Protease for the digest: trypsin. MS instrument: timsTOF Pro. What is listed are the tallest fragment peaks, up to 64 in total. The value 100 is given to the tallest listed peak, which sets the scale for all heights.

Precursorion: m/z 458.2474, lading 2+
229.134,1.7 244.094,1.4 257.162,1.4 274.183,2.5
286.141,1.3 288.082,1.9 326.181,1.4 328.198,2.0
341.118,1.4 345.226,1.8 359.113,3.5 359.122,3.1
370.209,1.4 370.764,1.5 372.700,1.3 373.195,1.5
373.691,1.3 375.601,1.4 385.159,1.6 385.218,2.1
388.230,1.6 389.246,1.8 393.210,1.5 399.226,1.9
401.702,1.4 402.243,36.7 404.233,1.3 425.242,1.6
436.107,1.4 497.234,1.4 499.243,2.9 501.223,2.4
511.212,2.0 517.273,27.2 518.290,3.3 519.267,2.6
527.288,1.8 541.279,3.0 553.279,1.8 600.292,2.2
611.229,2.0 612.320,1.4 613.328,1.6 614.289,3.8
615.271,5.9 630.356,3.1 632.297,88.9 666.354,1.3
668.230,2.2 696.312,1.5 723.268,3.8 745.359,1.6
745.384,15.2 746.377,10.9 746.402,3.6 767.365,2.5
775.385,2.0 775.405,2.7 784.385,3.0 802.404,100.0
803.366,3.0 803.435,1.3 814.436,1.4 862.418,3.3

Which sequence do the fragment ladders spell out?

At charge 2+, a precursor m/z of 458.2474 gives a neutral mass of 914.480 Da.

y ions read from the C-terminal end; the starting point is water plus a proton (19.018):
y2 274.183: +255.165 = a gap that may be R + V (this step gives no order)
y3 345.226: +71.043 = A
y4 402.243: +57.017 = G
y5 517.273: +115.030 = D
y6 632.297: +115.024 = D
y7 745.384: +113.087 = L/I
y8 802.404: +57.020 = G
From the last y ion up to MH+: 113.08 = L/I

These singly charged ions give only part of the sequence: LGLDDGA<255.165>. Read L as L or I.

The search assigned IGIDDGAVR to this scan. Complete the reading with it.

255.165 = VR (calculated 255.170)
Total: 914.482 Da calculated, 914.480 Da from the precursor.

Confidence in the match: 99%
Peak annotations:
- y2, 274.183
- y3, 345.226
- y4, 402.243
- y5, 517.273
- y6, 632.297
- y7, 745.384
- y7++, 373.195
- y8, 802.404
- y8++, 401.702
- b4, 399.226
- y2-NH3, 257.162
- y3-NH3, 328.198
- y4-NH3, 385.218
- y6-H2O, 614.289
- y6-NH3, 615.271
- y8-H2O, 784.385
- internal-DGA, 244.094
- internal-GID, 286.141
- internal-DDG, 288.082
- internal-DDGA, 359.122